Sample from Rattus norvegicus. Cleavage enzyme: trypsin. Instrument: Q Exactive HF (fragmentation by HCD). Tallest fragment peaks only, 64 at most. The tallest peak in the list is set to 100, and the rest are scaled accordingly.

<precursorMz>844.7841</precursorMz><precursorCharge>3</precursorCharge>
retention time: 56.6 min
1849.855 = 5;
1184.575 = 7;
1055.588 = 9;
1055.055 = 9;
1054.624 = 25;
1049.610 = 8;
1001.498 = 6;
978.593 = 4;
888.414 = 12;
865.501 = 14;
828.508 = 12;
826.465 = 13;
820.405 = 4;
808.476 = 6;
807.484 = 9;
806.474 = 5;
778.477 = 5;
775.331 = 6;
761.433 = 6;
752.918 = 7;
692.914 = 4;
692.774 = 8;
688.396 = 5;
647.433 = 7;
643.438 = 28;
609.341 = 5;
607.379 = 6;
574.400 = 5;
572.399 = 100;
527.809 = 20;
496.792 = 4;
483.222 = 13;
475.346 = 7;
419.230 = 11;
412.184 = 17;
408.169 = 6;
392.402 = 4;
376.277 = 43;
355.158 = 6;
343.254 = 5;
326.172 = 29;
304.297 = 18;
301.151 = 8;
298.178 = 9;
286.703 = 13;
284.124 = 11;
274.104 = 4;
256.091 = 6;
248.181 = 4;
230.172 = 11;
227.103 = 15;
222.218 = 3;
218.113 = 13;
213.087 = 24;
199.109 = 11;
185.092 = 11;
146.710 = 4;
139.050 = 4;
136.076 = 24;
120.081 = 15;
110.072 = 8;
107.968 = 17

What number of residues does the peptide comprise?
The peptide has 21 residues.

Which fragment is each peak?
376.277 = y1 +K(+229.16); 475.346 = y2 +V; 572.399 = y3 +P; 286.703 = y3++; 643.438 = y4 +A; 828.508 = y6 +GQ; 527.809 = y8++ +PE; 609.341 = y9++ +Y; 274.104 = b3 +DGT; 775.331 = b7; 888.414 = b8 +L; 1001.498 = b9 +I; 256.091 = b3-H2O; 355.158 = b4-H2O; 199.109 = internal PE-CO; 227.103 = internal PE; 284.124 = internal PEG; 412.184 = internal PEGQ; 483.222 = internal PEGQA; 136.076 = imm Y; 230.172 = tag ion

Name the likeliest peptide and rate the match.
{"DGTVLC(+57.02)ELINSLYPEGQAPVK(+229.16)": "99%"}